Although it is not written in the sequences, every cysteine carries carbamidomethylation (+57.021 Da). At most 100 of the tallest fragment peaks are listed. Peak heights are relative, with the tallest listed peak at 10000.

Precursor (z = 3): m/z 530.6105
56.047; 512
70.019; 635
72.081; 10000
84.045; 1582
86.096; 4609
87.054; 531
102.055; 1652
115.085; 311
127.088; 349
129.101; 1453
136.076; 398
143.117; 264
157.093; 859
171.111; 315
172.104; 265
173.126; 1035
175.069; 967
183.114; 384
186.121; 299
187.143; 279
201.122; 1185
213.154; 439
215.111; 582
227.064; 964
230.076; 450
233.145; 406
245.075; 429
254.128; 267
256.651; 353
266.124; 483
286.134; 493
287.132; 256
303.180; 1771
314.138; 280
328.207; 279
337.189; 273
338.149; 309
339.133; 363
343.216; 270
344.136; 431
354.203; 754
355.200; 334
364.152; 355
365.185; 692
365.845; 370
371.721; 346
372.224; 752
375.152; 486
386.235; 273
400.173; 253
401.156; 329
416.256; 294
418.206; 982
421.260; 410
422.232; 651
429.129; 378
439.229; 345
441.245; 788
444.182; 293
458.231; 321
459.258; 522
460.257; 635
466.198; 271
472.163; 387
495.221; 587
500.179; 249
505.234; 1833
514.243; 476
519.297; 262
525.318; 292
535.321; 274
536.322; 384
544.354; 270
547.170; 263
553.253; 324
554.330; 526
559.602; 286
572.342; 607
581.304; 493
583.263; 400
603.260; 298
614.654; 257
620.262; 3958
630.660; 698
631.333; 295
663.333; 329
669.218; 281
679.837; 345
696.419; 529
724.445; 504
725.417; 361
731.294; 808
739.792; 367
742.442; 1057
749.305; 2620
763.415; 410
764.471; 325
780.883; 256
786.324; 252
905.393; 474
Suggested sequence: SLK[+43.0058]SILGVEDSDAGR
ID confidence: favoured, 80%
Alternatives: [+43.0058]-SLKSILGVEDSDAGR (outside chance, 10%)
Protein: A-type ATP synthase subunit I (atpI, I3R1C6)
Location: 68-82
Protein's organism: Haloferax mediterranei
Neutral mass: 1588.810 Da
Identified fragments (top candidate): {"immonium V": 72.081, "immonium E-H2O": 84.045, "immonium L/I": 86.096, "immonium E": 102.055, "internal LG-CO": 143.117, "internal LG": 171.111, "a2": 173.126, "b2-H2O": 183.114, "b2": 201.122, "y2-NH3": 215.111, "internal ED-H2O": 227.064, "internal ED": 245.075, "y3": 303.180, "b6^2": 343.216, "b3-NH3": 355.200, "b7^2": 371.721, "b3": 372.224, "y7^2": 375.152, "y4": 418.206, "b8^2": 421.260, "b4-H2O": 441.245, "b4": 459.258, "y5": 505.234, "b5-H2O": 554.330, "b5": 572.342, "y6": 620.262, "b13^2": 679.837, "b7-H2O": 724.445, "b7-NH3": 725.417, "y7-H2O": 731.294, "b7": 742.442, "y7": 749.305, "y9": 905.393}

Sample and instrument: The sample was prepared from Haloferax mediterranei ATCC 33500. Sample conditions: strain: R-4 (ATCC 33500); material: membrane fraction (detergent micelles); genotype: wild type; treatment: anaerobic with 50 mM nitrate (denitrifying); time: 6 days anaerobic incubation; medium: 20% salt water with 0.5% yeast extract; extract: Triton X-100 solubilised membrane proteins; method: reversed-phase peptide LC, positive ESI QTOF, Auto MS/MS. Peptides were generated by digestion with trypsin. Fragmentation was done with CID.